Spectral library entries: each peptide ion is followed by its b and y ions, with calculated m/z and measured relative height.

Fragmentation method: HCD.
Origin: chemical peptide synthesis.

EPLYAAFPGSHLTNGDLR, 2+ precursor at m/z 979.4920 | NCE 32
175.119	50	y1
227.103	40	b2
288.203	490	y2
340.187	60	b3
403.230	10	y3
460.251	20	y4
503.250	60	b4
574.287	110	b5
583.799	200	y11²⁺
645.324	130	b6
657.333	80	y12²⁺
675.342	80	y6
692.852	20	y13²⁺
728.371	20	y14²⁺
788.426	60	y7
792.393	50	b7
809.902	30	y15²⁺
914.971	10	y17²⁺
925.485	70	y8
1012.517	30	y9
1069.538	70	y10
1166.591	999	y11
1313.660	240	y12
1384.697	210	y13
1455.734	160	y14
1618.797	60	y15
1731.881	20	y16

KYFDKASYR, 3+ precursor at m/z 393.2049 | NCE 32
175.119	470	y1
292.166	30	b2
312.677	80	y5²⁺
338.182	150	y2
370.190	100	y6²⁺
425.214	819	y3
439.234	30	b3
443.725	160	y7²⁺
496.251	999	y4
525.256	120	y8²⁺
554.261	70	b4
624.346	320	y5
682.356	20	b5
739.373	430	y6
886.442	100	y7

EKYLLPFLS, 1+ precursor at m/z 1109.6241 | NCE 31
258.145	579	b2
421.208	370	b3
463.255	999	y4
534.292	749	b4
576.339	490	y5
647.376	909	b5
744.429	70	b6
891.497	170	b7
1004.582	240	b8

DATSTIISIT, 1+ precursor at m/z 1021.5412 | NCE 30
187.071	143	b2
233.150	86	y2
288.119	999	b3
320.182	57	y3
375.151	171	b4
433.266	29	y4
476.199	742	b5
589.283	742	b6
702.367	171	b7
789.399	57	b8

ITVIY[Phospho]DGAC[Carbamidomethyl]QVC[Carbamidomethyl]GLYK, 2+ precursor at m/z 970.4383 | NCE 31
147.113	210	y1
215.139	370	b2
310.176	390	y2
314.207	410	b3
423.260	30	y3
427.292	110	b4
480.282	390	y4
640.312	999	y5
670.321	40	b5
739.381	360	y6
813.838	110	y13²⁺
867.439	260	y7
1027.470	679	y8
1098.507	280	y9
1155.529	939	y10
1270.555	989	y11
1513.585	949	y12
1626.669	250	y13

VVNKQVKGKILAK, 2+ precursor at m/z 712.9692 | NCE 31
147.113	824	y1
199.144	299	b2
218.150	608	y2
313.187	350	b3
331.234	484	y3
441.282	247	b4
569.341	227	b5
604.398	402	b11²⁺
613.901	999	y11²⁺
629.434	350	y6
639.916	783	b12²⁺
663.435	340	y12²⁺
757.529	391	y7
856.598	536	y8
984.656	515	y9
1112.751	227	y10
1207.788	288	b11

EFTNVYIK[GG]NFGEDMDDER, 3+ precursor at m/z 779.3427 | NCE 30
175.119	160	y1
277.118	190	b2
304.162	559	y2
378.166	30	b3
419.188	150	y3
492.209	50	b4
534.215	140	y4
591.277	130	b5
665.256	280	y5
735.302	350	y11²⁺
780.283	350	y6
791.844	130	y12²⁺
867.425	40	b7
873.375	160	y13²⁺
909.325	200	y7
922.910	40	y14²⁺
966.347	999	y8
1113.415	400	y9
1227.458	420	y10
1469.596	120	y11
1582.680	40	y12

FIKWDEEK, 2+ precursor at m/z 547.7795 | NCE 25
147.113	110	y1
261.160	230	b2
276.155	220	y2
389.255	40	b3
405.198	100	y3
417.703	529	y6²⁺
474.245	150	y7²⁺
520.225	80	y4
575.334	40	b4
690.361	100	b5
706.304	509	y5
819.404	190	b6
834.399	999	y6
947.483	60	y7
948.446	110	b7

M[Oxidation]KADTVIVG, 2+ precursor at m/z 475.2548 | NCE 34
175.108	579	y2
276.138	100	b2
288.192	20	y3
331.663	30	b6²⁺
347.175	40	b3
388.205	20	b7²⁺
462.202	70	b4
563.249	130	b5
662.318	999	b6
775.402	569	b7

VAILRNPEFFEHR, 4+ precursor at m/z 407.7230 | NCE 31
156.593	40	y2²⁺
171.113	190	b2
175.119	260	y1
294.648	110	y4²⁺
312.178	539	y2
321.156	20	y7³⁺
368.182	80	y5²⁺
441.220	350	y3
448.898	40	y10³⁺
481.230	60	y7²⁺
486.593	30	y11³⁺
510.272	20	y12³⁺
538.251	10	y8²⁺
553.382	10	b5
588.289	599	y4
616.302	180	y9²⁺
667.425	30	b6
672.844	999	y10²⁺
729.386	110	y11²⁺
735.357	759	y5
864.400	70	y6
893.520	20	b8
961.453	30	y7
1075.496	20	y8

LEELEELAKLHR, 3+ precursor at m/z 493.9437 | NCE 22
175.119	10	y1
243.134	250	b2
372.177	30	b3
433.764	20	y7²⁺
498.285	60	y8²⁺
554.827	140	y9²⁺
619.349	999	y10²⁺
683.870	350	y11²⁺

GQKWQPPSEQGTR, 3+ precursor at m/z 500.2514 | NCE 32
175.119	50	y1
186.087	80	b2
250.634	20	b4²⁺
314.182	50	b3
314.664	30	b5²⁺
333.188	120	y3
363.190	30	b6²⁺
387.691	240	y7²⁺
436.217	999	y8²⁺
461.247	190	y4
500.262	160	b4
590.289	120	y5
593.286	30	y10²⁺
612.294	20	b11²⁺
628.320	260	b5
657.333	50	y11²⁺
677.321	330	y6
725.373	20	b6
774.374	639	y7
871.427	230	y8
999.485	10	y9